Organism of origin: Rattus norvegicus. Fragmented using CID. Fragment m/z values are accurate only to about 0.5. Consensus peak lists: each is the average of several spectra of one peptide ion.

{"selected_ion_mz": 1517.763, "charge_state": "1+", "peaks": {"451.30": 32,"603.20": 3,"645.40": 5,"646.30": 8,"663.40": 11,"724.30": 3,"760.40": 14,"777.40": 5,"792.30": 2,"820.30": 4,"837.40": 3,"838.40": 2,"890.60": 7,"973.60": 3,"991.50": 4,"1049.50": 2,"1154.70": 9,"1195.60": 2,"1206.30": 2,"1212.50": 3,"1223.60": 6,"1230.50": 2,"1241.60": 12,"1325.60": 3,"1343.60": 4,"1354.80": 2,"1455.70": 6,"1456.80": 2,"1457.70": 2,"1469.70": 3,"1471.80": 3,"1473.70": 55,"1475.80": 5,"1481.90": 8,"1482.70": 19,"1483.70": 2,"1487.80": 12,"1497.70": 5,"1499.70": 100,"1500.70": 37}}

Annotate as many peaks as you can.
y3: 451.30
y5: 663.40
y6-NH3: 760.40
y6: 777.40
b7-H2O: 837.40
b7-H2O isotope: 838.40
y8: 991.50
b9-H2O: 1049.50
y9: 1154.70
y10: 1241.60
prec-H2O: 1499.70

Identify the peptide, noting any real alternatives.
1) YLSYTLNPDYIR | 0.99

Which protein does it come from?
Aminopeptidase N (Anpep, P15684), residues 843 to 854.

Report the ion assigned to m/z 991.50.
Peak at m/z 991.50, assigned y8: the last 8 residues (TLNPDYIR), charge 1+.